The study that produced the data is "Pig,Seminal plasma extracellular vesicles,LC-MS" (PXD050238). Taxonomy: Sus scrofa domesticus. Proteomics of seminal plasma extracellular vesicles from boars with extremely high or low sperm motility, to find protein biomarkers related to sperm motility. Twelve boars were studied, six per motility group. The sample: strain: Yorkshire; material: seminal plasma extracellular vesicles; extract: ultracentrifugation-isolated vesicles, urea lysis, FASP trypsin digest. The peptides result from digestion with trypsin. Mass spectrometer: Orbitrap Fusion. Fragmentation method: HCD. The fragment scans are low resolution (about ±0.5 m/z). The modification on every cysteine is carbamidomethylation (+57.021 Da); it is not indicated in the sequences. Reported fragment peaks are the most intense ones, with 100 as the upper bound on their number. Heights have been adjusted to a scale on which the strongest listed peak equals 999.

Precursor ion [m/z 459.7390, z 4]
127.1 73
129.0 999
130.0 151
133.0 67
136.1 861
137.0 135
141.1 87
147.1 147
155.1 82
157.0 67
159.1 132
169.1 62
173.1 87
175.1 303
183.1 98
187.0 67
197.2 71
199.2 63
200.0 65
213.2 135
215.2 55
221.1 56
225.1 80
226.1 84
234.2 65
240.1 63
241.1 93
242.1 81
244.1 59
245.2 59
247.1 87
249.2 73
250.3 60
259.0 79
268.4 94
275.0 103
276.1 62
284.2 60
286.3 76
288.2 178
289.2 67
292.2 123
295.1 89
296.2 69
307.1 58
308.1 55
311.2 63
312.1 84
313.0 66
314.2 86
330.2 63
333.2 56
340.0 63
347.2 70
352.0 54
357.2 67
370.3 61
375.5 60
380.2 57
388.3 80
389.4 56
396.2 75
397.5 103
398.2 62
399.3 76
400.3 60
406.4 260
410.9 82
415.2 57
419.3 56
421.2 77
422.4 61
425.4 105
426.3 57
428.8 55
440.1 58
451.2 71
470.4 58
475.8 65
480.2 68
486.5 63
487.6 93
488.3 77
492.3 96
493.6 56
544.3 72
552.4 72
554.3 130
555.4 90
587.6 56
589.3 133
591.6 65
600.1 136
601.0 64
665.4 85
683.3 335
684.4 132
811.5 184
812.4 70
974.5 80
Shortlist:
* YKEEAQLYKEEHLR | 99%
Formula: C82H126N22O26; Monoisotopic mass: 1834.9214 Da; Error: +3.0 ppm; Intensity explained: 29%; Cleavages seen: 10 of 13; Observed mass: 1834.927 Da
Fragment annotation:
y1 175.1
y2 288.2
y3 425.4
y3++ 213.2
y4 554.3
y5 683.3
y6 811.5
y7 974.5
y7++ 487.6
y8++ 544.3
b2 292.2
b3 421.2
y5-H2O 665.4
Y immonium 136.1
y5 isotope 684.4
y6 isotope 812.4